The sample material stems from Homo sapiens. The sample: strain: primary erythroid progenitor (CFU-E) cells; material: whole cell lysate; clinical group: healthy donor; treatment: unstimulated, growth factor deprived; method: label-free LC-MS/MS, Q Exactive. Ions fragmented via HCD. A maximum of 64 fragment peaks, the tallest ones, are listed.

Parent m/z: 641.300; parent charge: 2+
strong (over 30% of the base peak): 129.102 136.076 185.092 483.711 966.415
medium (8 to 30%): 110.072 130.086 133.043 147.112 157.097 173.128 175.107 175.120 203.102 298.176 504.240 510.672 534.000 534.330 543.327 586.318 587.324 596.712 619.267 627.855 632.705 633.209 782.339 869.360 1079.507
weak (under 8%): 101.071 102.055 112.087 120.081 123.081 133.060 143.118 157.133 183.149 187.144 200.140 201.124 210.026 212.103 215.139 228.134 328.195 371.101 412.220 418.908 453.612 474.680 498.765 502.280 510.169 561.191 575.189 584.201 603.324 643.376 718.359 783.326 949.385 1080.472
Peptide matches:
- TTLPSYDEAER, probability 0.99
Elemental formula: C54H84N14O22 | Calculated monoisotopic mass: 1280.5885 Da | Explained intensity: 50% | Bonds covered: 6 of 10 | Protein: NEDD4 family-interacting protein 1 (NDFIP1, Q9BT67) | Protein positions: 71-81 | Measured neutral mass: 1280.585 Da | Stretches of unproven order: S5-Y6, E8-E10
Labelled peaks: y1+ = 175.120; y4+ = 504.240; y5+ = 619.267; y7+ = 869.360; y8+ = 966.415; y8++ = 483.711; y9+ = 1079.507; b2+ = 203.102; y8-NH3+ = 949.385; b2-H2O+ = 185.092; b3-H2O+ = 298.176; a2+ = 175.107; TL-CO internal = 187.144; TL internal = 215.139; E immonium = 102.055; R-NH3 immonium = 112.087; Y immonium = 136.076